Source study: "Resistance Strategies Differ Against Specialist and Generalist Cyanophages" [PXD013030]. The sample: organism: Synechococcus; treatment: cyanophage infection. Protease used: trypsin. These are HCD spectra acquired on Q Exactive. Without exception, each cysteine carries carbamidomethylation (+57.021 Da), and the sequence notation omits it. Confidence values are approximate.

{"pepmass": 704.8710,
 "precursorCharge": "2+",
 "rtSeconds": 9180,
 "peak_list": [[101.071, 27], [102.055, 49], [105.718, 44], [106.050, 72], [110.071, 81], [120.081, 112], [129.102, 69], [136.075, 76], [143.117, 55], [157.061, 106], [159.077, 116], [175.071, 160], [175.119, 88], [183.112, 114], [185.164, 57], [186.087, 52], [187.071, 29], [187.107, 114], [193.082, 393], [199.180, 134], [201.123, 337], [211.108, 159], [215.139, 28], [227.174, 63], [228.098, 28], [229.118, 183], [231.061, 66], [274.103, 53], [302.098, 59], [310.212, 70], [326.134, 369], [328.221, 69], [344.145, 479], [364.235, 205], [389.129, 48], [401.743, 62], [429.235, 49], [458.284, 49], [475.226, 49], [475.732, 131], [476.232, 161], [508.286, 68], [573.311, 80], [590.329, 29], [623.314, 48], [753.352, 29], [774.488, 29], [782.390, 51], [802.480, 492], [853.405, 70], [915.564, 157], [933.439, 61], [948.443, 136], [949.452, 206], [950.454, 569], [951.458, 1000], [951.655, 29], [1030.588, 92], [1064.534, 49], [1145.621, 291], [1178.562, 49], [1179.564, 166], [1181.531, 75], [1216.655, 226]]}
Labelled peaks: y(1)+ at 106.050, y(2)+ at 193.082, y(9)+ at 948.443, b(2)+ at 227.174, b(3)+ at 364.235, b(5)+ at 590.329, b(7)+ at 802.480, b(7)++ at 401.743, b(8)+ at 915.564, b(8)++ at 458.284, b(9)+ at 1030.588, b(10)+ at 1145.621, b(10)++ at 573.311, b(11)+ at 1216.655, y(2)-H2O+ at 175.071, a(2)+ at 199.180, a(7)+ at 774.488, internal DAS at 274.103, internal DDA at 302.098, internal IDD at 344.145, internal DDAS at 389.129, imm. E at 102.055, imm. H at 110.071
Candidates, best first:
* LLHPELVIDDASS	99%
Modified residues: none
Formula: C62H101N15O22
Backbone bonds with an ion: 10 of 12
Neutral mass: 1407.727 Da
Specificity: one end was not made by the enzyme